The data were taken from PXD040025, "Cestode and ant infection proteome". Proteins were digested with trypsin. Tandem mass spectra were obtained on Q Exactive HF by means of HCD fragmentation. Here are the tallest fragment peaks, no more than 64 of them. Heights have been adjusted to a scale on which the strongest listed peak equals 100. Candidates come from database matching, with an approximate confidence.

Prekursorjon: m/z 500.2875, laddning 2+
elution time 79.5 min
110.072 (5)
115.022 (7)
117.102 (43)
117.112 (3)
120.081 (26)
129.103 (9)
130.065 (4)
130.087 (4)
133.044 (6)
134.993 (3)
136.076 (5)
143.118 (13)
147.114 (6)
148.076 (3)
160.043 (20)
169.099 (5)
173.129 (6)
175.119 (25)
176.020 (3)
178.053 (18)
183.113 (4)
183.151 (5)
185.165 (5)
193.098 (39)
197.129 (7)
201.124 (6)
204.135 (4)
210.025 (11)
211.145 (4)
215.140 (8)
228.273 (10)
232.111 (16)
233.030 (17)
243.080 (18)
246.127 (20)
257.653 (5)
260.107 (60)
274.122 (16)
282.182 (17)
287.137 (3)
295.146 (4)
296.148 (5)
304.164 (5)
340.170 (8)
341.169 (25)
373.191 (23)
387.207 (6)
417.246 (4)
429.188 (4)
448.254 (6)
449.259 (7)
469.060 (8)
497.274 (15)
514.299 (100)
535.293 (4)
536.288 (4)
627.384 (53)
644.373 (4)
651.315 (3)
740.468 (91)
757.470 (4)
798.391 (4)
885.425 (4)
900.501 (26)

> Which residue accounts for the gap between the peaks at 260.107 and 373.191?
The gap comes to 113.084. The residue that fits is leucine or isoleucine (L/I), residue mass 113.084.

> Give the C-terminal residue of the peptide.
Arginine, symbol R.

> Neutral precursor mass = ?
With 1.00728 as the proton mass, (m/z − 1.00728) × 2 = 998.560 Da.

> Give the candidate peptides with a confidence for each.
VC(+57.02)LLPIER 99%

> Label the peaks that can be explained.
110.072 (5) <none>
115.022 (7) <none>
117.102 (43) <none>
117.112 (3) <none>
120.081 (26) <none>
129.103 (9) <none>
130.065 (4) <none>
130.087 (4) <none>
133.044 (6) <imm(C(cam))>
134.993 (3) <none>
136.076 (5) <none>
143.118 (13) <none>
147.114 (6) <none>
148.076 (3) <none>
160.043 (20) <none>
169.099 (5) <none>
173.129 (6) <none>
175.119 (25) <y1>
176.020 (3) <none>
178.053 (18) <none>
183.113 (4) <none>
183.151 (5) <int LP-CO>
185.165 (5) <none>
193.098 (39) <none>
197.129 (7) <none>
201.124 (6) <none>
204.135 (4) <none>
210.025 (11) <none>
211.145 (4) <int LP>
215.140 (8) <none>
228.273 (10) <none>
232.111 (16) <a2>
233.030 (17) <none>
243.080 (18) <none>
246.127 (20) <int C(+57.02)L-CO>
257.653 (5) <y4(2+)>
260.107 (60) <b2>
274.122 (16) <int C(+57.02)L>
282.182 (17) <none>
287.137 (3) <y2-NH3>
295.146 (4) <none>
296.148 (5) <none>
304.164 (5) <y2>
340.170 (8) <none>
341.169 (25) <none>
373.191 (23) <b3>
387.207 (6) <int C(+57.02)LL>
417.246 (4) <y3>
429.188 (4) <none>
448.254 (6) <none>
449.259 (7) <none>
469.060 (8) <none>
497.274 (15) <y4-NH3>
514.299 (100) <y4>
535.293 (4) <none>
536.288 (4) <none>
627.384 (53) <y5>
644.373 (4) <none>
651.315 (3) <none>
740.468 (91) <y6>
757.470 (4) <none>
798.391 (4) <none>
885.425 (4) <none>
900.501 (26) <y7>

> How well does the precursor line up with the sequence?
Calculated m/z 500.2864 implies an error of +2.2 ppm.

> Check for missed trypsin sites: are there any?
No, none.

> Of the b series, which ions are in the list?
b2 and b3.

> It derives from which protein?
Kunitz-type serine protease inhibitor 2-like (LOC112459688, A0A6J1QGA0, Temnothorax curvispinosus), residues 28 to 35; number of other genes with the same peptide: 1.